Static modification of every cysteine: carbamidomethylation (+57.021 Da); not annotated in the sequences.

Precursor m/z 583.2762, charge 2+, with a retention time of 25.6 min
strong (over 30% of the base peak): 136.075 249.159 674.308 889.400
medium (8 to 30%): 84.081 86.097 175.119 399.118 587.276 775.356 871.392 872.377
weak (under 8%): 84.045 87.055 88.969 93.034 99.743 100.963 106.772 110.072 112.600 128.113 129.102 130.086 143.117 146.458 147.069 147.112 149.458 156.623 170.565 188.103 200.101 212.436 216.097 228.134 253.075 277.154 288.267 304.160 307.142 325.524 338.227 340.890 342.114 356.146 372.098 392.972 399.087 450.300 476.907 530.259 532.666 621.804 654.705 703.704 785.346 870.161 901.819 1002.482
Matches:
1) YINTSGPEER | 99%
PTMs: none
Calculated mass: 1164.5411 Da
Share of listed intensity explained: 78%
Cleavages seen: 8 of 9
Neutral mass: 1164.538 Da
Residues whose order the peaks leave open: P7-E8
Peak identities: 889.40 y8 | 136.08 imm(Y) | 249.16 a2 | 674.31 y6 | 86.10 imm(L/I) | 775.36 y7 | 872.38 y8-NH3 | 587.28 y5 | 871.39 y8-H2O | 175.12 y1 | 304.16 y2 | 277.15 b2 | 1002.48 y9 | 530.26 y4 | 216.10 int. NT | 84.05 imm(E-H2O) | 87.06 imm(N) | 356.15 int. PEE | 228.13 int. IN | 188.10 int. NT-CO

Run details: This one is from Schistosoma mansoni. Recorded for this sample: material: esophageal fragment of adult worm; time: adult, 45 days after mouse infection. For digestion, trypsin was used. Instrument of acquisition: Q Exactive HF.